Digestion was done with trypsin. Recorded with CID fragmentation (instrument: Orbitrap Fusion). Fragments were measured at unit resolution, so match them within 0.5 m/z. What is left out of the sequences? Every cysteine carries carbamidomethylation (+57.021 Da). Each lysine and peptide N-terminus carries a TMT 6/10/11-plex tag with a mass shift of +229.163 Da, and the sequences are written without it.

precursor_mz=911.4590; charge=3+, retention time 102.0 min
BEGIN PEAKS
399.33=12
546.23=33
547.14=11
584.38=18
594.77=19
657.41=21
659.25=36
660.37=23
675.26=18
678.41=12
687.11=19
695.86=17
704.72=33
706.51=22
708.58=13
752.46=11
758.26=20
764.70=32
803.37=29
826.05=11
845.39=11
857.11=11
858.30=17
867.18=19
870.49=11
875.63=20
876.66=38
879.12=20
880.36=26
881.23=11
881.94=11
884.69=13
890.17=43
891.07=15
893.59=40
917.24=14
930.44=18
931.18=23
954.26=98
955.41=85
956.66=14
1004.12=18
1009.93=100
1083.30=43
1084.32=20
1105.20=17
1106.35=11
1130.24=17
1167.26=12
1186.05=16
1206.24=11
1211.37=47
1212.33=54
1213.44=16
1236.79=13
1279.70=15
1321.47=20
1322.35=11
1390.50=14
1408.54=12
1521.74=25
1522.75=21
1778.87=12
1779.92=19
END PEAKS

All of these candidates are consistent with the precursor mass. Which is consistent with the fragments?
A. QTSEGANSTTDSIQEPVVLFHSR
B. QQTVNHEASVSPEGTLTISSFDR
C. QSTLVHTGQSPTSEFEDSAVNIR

Choose A, QTSEGANSTTDSIQEPVVLFHSR. Counting the matched b and y ions gives 20 for A, 4 for B and 4 for C.

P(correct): 0.99
Peak identities: [(954.26, "y8"), (1211.37, "y10"), (1083.30, "y9"), (890.17, "b15²⁺"), (659.25, "y5"), (546.23, "y4 or b3"), (704.72, "b12²⁺"), (803.37, "b6"), (1521.74, "b13"), (706.51, "y12²⁺"), (1522.75, "b13+i"), (1321.47, "b11"), (758.26, "y6"), (1084.32, "y9+i"), (675.26, "b4"), (695.86, "b12-H2O²⁺"), (1279.70, "b22²⁺"), (1390.50, "b12-H2O"), (917.24, "b7"), (1778.87, "b15"), (399.33, "y3"), (1408.54, "b12"), (1322.35, "b11+i"), (752.46, "b13-H2O²⁺")]